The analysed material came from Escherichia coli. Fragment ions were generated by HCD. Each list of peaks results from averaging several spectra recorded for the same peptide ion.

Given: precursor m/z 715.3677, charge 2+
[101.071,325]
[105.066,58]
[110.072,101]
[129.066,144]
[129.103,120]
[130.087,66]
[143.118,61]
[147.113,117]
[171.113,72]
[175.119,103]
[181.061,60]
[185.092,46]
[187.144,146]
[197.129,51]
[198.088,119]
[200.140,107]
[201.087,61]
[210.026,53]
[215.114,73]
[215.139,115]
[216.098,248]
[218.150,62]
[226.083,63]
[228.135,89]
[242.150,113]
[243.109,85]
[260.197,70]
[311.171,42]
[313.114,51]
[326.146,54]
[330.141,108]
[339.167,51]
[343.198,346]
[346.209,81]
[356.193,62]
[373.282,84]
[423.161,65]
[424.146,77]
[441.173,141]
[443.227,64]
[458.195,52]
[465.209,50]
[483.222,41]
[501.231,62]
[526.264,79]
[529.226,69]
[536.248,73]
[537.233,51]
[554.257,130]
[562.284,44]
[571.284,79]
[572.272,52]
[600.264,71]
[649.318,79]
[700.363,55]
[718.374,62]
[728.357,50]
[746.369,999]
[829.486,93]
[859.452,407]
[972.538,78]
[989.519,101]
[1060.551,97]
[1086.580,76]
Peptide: GASQNIIPSS[+27.9949]TGAAK, 0.65; GASQNIIPSST[+27.9949]GAAK, 0.25; GASQNIIPS[+27.9949]STGAAK, 0.10
The fragments leave the site open.
Source protein: Glyceraldehyde-3-phosphate dehydrogenase A (gapA, P0A9B2) | Residues: 199-213 | Species: Escherichia coli
Ion assignments (best match):
a_2+	101.071
b_2+	129.066
y_1-H2O+	129.103
y_1-NH3+	130.087
y_1+	147.113
internal PS	185.092
b_3-H2O+	198.088
y_2-H2O+	200.140
internal QN-CO	215.114
b_3+	216.098
y_2+	218.150
internal NI	228.135
internal QN	243.109
b_4-H2O+	326.146
internal SQN	330.141
y_4+	346.209
internal QNI	356.193
b_5-NH3+	441.173
internal SQNI	443.227
b_5+	458.195
internal PSS[+27.9949]TGA	529.226
b_6-NH3+	554.257
y_6+	562.284
b_6+	571.284
y_7+	649.318
y_8-H2O+	728.357
y_8+	746.369
y_9+	859.452
y_10+	972.538
y_11+	1086.580